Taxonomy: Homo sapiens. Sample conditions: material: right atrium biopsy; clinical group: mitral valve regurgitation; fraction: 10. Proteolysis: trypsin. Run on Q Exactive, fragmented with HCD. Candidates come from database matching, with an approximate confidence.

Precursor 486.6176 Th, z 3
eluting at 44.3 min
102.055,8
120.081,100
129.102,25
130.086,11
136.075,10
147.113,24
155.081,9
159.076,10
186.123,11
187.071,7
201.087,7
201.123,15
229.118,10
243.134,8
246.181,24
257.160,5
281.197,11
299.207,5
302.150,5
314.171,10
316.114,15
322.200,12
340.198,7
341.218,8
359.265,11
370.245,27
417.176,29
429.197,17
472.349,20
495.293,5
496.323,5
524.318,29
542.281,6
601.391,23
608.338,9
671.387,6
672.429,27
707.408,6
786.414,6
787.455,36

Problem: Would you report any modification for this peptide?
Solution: No.

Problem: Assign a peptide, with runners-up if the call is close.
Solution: GKLAPGFDAELIVK (very high, 99%)

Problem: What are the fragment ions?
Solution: 102.06 imm E; 120.08 imm F; 129.10 y1-H2O; 130.09 y1-NH3; 147.11 y1; 155.08 int. PG; 159.08 int. DA-CO; 186.12 b2; 187.07 int. DA; 201.09 int. AE; 243.13 int. EL; 246.18 y2; 281.20 b3-H2O; 299.21 b3; 302.15 int. PGF; 314.17 int. AEL; 316.11 int. DAE; 359.27 y3; 370.25 b4; 417.18 int. PGFD; 429.20 int. DAEL; 472.35 y4; 496.32 a6; 524.32 b6; 601.39 y5; 671.39 b7; 672.43 y6; 786.41 b8; 787.46 y7

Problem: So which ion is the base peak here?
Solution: That's imm F at m/z 120.081, in other words the immonium ion of phenylalanine.

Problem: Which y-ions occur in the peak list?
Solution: y1, y2, y3, y4, y5, y6 and y7.

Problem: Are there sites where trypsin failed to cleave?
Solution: Missed after K2; count 1.

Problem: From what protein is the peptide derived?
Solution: Peptidyl-prolyl cis-trans isomerase FKBP9 (FKBP9, O95302), residues 526 to 539; the same sequence is also encoded elsewhere (other genes: 1).